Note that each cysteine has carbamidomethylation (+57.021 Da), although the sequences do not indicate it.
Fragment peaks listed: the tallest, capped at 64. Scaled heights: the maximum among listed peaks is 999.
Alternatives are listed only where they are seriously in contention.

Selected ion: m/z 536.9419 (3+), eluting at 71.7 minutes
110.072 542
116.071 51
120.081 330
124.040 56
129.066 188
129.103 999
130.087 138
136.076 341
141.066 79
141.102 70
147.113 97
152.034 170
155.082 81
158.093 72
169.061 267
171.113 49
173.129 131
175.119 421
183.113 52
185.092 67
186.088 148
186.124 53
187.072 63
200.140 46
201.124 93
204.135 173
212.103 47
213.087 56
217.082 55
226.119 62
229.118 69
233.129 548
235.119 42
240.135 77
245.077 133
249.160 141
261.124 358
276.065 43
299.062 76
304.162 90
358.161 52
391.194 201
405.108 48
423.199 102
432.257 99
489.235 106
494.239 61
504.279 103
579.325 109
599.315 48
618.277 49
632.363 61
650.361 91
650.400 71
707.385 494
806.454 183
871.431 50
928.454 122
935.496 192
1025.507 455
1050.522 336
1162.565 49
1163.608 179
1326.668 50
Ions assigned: Imm-F = 120.081, Imm-Y = 136.076, a2 = 158.093, b2-NH3 = 169.061, y1 = 175.119, b2 = 186.088, y2 = 304.162, internal-IDE = 358.161, y3 = 432.257, internal-PYID = 489.235, y4 = 579.325, internal-PYIDE = 618.277, y5 = 650.361, y6 = 707.385, y7 = 806.454, y8 = 935.496, y9 = 1050.522, y10 = 1163.608, y11 = 1326.668
ID: GQPYIDEVGAFKER - 99%
Modified residues: none | Formula: C72H109N19O23 | Calculated monoisotopic mass: 1607.7944 Da | Error: +5.9 ppm | Matched intensity: 36% | Backbone bonds with an ion: 12 of 13 | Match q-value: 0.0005 | Source protein: Myelin protein P0 (Mpz, P27573)

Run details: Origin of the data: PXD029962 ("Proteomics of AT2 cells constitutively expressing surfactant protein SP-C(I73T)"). Biological source: Mus musculus. The sample: strain: C57BL/6J; material: isolated lung alveolar type 2 cells; genotype: wild type (WT/CreERT). The enzyme used for digestion was trypsin. Instrument and fragmentation method: Q Exactive HF, HCD.